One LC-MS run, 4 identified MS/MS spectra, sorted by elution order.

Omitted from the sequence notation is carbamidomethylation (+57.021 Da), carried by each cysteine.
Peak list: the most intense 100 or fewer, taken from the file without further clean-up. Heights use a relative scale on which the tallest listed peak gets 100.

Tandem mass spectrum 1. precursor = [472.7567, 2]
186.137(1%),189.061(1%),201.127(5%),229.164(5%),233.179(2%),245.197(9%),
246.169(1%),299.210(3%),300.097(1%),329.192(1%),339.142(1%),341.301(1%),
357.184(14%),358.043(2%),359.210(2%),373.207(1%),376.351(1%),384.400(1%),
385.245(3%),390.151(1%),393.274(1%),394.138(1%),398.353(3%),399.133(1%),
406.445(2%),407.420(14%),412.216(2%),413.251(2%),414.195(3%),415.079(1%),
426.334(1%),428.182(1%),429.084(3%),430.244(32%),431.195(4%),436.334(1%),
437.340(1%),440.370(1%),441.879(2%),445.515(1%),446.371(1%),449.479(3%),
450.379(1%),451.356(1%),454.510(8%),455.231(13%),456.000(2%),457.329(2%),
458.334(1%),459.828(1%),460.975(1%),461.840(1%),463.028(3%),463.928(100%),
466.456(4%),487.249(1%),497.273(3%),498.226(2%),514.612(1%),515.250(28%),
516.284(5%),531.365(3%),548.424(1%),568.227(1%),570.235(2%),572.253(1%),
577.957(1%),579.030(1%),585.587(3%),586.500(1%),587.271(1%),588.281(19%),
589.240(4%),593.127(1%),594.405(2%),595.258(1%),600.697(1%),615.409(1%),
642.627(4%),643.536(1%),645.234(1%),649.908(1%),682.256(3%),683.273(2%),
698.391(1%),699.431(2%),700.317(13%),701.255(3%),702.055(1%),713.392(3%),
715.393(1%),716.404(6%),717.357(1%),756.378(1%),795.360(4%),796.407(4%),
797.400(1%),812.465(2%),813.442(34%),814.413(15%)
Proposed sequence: DIQGTGQLL - 90%
Explained intensity: 28% | Cleavages seen: 7 of 8 | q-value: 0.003 | Source protein: Polymeric immunoglobulin receptor (PIGR, P01833) | Measured neutral mass: 943.499 Da
Ion assignments: 245.197 y2; 716.404 y7; 357.184 b3; 414.195 b4; 515.250 b5; 572.253 b6; 700.317 b7; 813.442 b8; 413.251 y4-NH3; 698.391 y7-H2O; 812.465 y8-NH3; 498.226 b5-NH3; 683.273 b7-NH3; 796.407 b8-NH3; 201.127 a2; 329.192 a3; 487.249 a5; 797.400 b8-NH3 iso1

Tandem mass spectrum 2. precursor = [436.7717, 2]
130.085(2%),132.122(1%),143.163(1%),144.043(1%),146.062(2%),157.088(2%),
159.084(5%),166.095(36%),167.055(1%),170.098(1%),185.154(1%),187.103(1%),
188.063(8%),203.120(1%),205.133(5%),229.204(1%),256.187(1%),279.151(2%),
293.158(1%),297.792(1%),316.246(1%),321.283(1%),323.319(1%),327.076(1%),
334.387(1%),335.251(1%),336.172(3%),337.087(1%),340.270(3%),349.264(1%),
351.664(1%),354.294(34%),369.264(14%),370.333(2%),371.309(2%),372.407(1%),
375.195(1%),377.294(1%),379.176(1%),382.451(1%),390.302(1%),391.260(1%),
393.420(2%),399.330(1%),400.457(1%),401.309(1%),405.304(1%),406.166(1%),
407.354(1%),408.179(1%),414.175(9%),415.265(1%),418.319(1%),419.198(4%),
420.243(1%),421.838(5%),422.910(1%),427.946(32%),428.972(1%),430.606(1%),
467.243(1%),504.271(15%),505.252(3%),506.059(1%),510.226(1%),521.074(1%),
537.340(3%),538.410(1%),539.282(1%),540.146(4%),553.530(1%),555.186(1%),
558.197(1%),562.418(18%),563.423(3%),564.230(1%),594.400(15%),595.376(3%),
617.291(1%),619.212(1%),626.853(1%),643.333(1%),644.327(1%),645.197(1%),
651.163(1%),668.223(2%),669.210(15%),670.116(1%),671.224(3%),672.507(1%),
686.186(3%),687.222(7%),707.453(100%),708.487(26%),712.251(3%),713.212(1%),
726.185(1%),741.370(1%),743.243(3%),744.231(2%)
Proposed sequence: RVLPAGLF - 90%
Explained intensity: 30% | Cleavages seen: 3 of 7 | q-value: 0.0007 | Source protein: Carboxypeptidase N subunit 2 (CPN2, P22792) | Measured neutral mass: 871.529 Da
Ion assignments: 504.271 y5; 369.264 b3; 537.340 b5; 707.453 b7

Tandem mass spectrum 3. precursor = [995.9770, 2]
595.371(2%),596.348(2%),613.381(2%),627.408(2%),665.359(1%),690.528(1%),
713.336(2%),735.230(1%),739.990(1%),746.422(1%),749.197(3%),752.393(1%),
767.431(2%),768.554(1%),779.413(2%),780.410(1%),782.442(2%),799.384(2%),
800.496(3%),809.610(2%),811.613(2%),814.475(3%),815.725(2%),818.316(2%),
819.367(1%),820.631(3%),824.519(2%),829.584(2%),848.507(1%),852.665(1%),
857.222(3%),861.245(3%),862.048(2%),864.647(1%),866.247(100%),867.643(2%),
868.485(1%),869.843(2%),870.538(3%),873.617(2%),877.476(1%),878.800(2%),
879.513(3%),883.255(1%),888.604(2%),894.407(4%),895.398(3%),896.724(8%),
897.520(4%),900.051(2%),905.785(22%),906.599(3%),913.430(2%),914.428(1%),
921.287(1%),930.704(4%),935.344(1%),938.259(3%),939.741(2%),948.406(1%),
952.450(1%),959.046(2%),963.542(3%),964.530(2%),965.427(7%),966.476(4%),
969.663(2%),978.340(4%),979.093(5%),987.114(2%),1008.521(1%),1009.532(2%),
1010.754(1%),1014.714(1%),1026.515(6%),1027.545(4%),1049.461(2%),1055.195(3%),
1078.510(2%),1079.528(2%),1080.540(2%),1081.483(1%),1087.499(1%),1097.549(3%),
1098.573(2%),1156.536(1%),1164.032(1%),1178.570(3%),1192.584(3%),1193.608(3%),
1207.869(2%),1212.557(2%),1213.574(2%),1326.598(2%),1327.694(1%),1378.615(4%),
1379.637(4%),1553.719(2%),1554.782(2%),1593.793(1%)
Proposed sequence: NGINTLGENIADNGGLGQAY - 90%
Explained intensity: 15% | Cleavages seen: 8 of 19 | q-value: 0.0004 | Source protein: Neprilysin (MME, P08473) | Measured neutral mass: 1989.939 Da
Ion assignments: 894.407 y9; 965.427 y10; 1078.510 y11; 1378.615 y14; 799.384 b8; 913.430 b9; 1026.515 b10; 1097.549 b11; 1212.557 b12; 1326.598 b13; 1553.719 b16; 948.406 y10-NH3; 1008.521 b10-H2O; 1079.528 b11-H2O; 1080.540 b11-NH3; 895.398 y9 iso1; 914.428 b9 iso1; 1213.574 b12 iso1; 1379.637 y14 iso1

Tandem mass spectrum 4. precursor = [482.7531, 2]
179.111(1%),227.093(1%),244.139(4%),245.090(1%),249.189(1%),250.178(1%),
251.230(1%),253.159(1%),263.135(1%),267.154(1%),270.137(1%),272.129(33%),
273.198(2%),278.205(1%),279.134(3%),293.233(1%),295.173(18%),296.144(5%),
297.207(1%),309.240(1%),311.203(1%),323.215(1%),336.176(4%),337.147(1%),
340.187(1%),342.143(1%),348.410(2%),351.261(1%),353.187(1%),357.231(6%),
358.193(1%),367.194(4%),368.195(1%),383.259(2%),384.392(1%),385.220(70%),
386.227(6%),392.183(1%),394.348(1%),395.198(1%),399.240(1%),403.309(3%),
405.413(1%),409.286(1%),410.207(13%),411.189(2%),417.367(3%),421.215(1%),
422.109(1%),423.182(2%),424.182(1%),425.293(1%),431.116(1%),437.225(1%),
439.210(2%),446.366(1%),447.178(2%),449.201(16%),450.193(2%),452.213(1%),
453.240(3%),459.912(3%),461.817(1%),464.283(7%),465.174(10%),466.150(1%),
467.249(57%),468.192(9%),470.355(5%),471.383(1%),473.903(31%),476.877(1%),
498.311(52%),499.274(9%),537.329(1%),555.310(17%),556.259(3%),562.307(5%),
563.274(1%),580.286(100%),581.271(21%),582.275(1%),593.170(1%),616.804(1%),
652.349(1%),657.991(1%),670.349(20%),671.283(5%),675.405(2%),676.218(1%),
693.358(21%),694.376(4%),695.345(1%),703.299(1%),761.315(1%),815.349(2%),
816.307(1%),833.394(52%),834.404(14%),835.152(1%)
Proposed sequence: DGVILGDYL - 99%
Explained intensity: 64% | Cleavages seen: 6 of 8 | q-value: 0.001 | Source protein: N-acetylmuramoyl-L-alanine amidase (PGLYRP2, Q96PD5) | Measured neutral mass: 963.492 Da
Ion assignments: 295.173 y2; 410.207 y3; 580.286 y5; 693.358 y6; 272.129 b3; 385.220 b4; 498.311 b5; 555.310 b6; 670.349 b7; 833.394 b8; 392.183 y3-H2O; 449.201 y4-H2O; 562.307 y5-H2O; 675.405 y6-H2O; 367.194 b4-H2O; 537.329 b6-H2O; 652.349 b7-H2O; 244.139 a3; 368.195 b4-H2O iso1; 386.227 b4 iso1; 834.404 b8 iso1

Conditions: Sample source (organism): Homo sapiens. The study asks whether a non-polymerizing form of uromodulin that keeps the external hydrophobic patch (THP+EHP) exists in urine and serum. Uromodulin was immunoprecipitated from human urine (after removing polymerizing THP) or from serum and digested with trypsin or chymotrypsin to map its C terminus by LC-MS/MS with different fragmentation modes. The sample: method: Orbitrap Fusion Lumos, chymotrypsin digest, CID. Proteolysis was carried out with chymotrypsin. Fragmentation: CID.